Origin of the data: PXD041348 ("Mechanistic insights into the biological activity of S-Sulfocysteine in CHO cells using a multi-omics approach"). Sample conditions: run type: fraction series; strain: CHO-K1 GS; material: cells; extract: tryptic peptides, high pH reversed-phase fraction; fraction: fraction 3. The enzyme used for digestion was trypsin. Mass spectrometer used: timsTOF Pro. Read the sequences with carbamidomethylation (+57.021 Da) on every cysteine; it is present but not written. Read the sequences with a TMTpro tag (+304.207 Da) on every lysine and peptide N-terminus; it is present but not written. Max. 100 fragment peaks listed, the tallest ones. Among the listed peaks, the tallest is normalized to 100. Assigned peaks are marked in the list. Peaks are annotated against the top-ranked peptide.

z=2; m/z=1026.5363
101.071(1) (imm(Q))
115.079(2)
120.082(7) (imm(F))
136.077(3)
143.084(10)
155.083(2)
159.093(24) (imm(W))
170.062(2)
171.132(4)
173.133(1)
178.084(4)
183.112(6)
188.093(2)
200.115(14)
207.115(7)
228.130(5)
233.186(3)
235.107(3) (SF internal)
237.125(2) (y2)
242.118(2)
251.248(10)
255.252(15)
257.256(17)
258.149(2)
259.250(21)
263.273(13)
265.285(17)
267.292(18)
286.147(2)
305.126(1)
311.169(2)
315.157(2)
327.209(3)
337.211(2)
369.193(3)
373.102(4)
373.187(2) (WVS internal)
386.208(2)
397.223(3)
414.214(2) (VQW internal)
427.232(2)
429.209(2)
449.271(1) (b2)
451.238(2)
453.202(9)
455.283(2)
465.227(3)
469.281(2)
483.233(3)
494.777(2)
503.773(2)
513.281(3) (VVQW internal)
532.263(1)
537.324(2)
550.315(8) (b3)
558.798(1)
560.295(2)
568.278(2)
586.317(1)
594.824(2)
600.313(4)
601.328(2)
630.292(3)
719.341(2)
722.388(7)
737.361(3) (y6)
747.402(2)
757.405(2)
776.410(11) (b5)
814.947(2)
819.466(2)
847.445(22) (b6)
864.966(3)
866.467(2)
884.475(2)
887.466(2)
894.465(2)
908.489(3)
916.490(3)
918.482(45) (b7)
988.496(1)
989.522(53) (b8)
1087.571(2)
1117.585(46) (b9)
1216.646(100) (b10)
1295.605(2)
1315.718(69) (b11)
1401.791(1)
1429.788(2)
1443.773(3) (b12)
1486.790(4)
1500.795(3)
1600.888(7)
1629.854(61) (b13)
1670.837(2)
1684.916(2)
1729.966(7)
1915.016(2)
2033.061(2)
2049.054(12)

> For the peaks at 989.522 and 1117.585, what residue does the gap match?
gap=128.063; residue=glutamine (Q); residue mass=128.059

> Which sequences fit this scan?
GSTPEAAAQVVQWVSFA, firm, 99%

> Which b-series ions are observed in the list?
b2, b3, b5, b6, b7, b8, b9, b10, b11, b12 and b13.

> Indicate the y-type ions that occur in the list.
y2 and y6.